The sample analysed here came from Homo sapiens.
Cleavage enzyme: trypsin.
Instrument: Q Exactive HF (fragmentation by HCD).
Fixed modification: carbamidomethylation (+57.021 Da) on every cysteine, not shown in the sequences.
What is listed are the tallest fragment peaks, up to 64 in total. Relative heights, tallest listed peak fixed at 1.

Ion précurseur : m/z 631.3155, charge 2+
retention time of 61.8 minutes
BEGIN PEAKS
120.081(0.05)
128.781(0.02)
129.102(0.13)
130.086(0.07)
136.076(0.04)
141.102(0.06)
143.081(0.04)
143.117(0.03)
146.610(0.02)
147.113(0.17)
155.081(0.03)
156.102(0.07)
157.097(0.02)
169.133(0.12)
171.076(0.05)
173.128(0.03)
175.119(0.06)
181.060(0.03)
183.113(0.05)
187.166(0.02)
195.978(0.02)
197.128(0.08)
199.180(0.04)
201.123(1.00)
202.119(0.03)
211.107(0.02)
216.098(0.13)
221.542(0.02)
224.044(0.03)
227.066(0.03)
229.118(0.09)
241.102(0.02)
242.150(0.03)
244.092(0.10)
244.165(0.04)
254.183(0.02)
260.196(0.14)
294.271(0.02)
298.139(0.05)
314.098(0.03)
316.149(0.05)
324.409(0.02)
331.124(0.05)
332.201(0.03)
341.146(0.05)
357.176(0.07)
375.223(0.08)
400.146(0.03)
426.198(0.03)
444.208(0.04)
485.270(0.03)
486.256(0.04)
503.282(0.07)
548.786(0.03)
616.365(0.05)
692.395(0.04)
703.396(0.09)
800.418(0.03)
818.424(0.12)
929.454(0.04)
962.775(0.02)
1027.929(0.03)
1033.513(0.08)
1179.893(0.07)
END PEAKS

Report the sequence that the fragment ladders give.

The uncharged mass of the precursor at m/z 631.3155 (2+) is 1260.616 Da.

y ladder, starting at 19.018 for water plus a proton, read from the C-terminus:
y1 147.113: +128.095 = K
y2 260.196: +113.083 = L/I
y3 375.223: +115.027 = D
y4 503.282: +128.059 = Q
y5 616.365: +113.083 = L/I
y6 703.396: +87.031 = S
y7 818.424: +115.028 = D
y9 1033.513: +215.089 = a gap (could be N + T, or Q + S, in either order)
Subtracting the last y ion from MH+: 228.11 = a gap (could be D + L/I, or E + V, or M + P, in either order)

Beginning at a proton (1.007), read the b ions from the N-terminus:
b2 229.118: +228.111 = a gap (could be D + L/I, or E + V, or M + P, in either order)
b3 316.149: +87.031 = S
b4 444.208: +128.059 = Q

Result: <228.111>SQDSLQDLK, incomplete where a mass is shown. Any L could be I.

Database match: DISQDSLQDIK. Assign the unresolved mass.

Gap 228.111 -> DI (228.111)
Whole peptide: calculated 1260.620 Da, measured 1260.616.

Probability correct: 99%
Peak annotations:
- 201.123: a2
- 147.113: y1
- 260.196: y2
- 129.102: y1-H2O
- 216.098: int(SQ)
- 818.424: y7
- 244.092: int(QD)
- 703.396: y6
- 229.118: b2
- 1033.513: y9
- 375.223: y3
- 130.086: y1-NH3
- 503.282: y4
- 357.176: int(LQD)
- 616.365: y5
- 331.124: int(SQD)
- 298.139: b3-H2O
- 316.149: b3
- 929.454: y8-NH3
- 444.208: b4
- 486.256: y4-NH3
- 485.270: y4-H2O
- 426.198: b4-H2O
- 242.150: int(LQ)
- 800.418: y7-H2O
- 211.107: b2-H2O